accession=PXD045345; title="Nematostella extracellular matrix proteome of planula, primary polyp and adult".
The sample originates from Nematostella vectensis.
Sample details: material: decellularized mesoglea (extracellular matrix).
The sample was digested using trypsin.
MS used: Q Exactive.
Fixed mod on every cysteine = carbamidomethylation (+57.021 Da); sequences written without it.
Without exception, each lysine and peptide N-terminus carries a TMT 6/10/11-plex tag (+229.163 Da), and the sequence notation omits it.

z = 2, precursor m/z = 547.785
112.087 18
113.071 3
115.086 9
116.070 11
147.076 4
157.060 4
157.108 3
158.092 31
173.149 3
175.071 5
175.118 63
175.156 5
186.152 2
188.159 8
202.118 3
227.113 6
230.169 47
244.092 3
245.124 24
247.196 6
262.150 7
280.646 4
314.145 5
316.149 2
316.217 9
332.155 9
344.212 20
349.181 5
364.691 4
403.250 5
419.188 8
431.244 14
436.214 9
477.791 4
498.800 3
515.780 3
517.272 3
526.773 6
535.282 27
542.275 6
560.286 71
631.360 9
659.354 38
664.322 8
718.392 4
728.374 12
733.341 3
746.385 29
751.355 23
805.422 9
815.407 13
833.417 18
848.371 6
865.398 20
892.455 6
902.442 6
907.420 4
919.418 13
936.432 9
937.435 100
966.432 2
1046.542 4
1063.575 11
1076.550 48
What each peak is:
175.118 y1 +R
262.150 y2 +S
349.181 y3 +S
436.214 y4 +S
535.282 y5 +V
664.322 y6 +E
751.355 y7 +S
344.212 b1 +N
431.244 b2 +S
560.286 b3 +E
659.354 b4 +V
746.385 b5 +S
833.417 b6 +S
157.108 y1-H2O
158.092 y1-NH3
245.124 y2-NH3
332.155 y3-NH3
419.188 y4-NH3
517.272 y5-H2O
733.341 y7-H2O
542.275 b3-H2O
728.374 b5-H2O
815.407 b6-H2O
902.442 b7-H2O
316.217 a1
403.250 a2
631.360 a4
718.392 a5
805.422 a6
147.076 int(SS-CO)
157.060 int(SS-H2O)
175.071 int(SS)
316.149 int(SEV)
112.087 imm(R-NH3)
230.169 intact tag
Proposed peptide: NSEVSSSR (confidence 0.99)
Cleavages seen: 7 of 7 | Source protein: KOW domain-containing protein (NEMVEDRAFT_v1g236320, A7RGT2) | Protein positions: 4-11 | Taxon: Nematostella vectensis | Measured neutral mass: 1093.555 Da | Order not fixed by the main ion series: none